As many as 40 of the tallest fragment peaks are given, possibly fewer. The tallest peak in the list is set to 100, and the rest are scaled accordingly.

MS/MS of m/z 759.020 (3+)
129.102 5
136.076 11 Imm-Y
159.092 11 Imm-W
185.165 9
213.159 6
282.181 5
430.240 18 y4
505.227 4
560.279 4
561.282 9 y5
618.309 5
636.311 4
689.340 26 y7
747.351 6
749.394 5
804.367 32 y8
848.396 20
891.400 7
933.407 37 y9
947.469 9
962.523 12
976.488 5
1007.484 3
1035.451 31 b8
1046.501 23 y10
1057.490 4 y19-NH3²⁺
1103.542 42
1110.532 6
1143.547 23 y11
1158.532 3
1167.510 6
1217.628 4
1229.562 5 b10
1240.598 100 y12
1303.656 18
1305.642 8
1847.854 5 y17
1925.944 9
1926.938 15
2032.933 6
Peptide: (+57.02)-SPWSNKYDPPLEDGAMPSAR (doubtful)
Precursor neutral mass: 2274.038 Da

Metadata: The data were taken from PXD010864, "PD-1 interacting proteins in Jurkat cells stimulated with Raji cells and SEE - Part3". Species sampled: Homo sapiens. The sample: strain: Jurkat T cells with Raji B cells; material: cell lysate; extract: Strep-Tactin affinity purification of PD-1 complexes. The peptides result from digestion with trypsin. Instrument of acquisition: Orbitrap Fusion Lumos. Where isotope peaks gave a fragment's charge, it was converted to its singly charged m/z.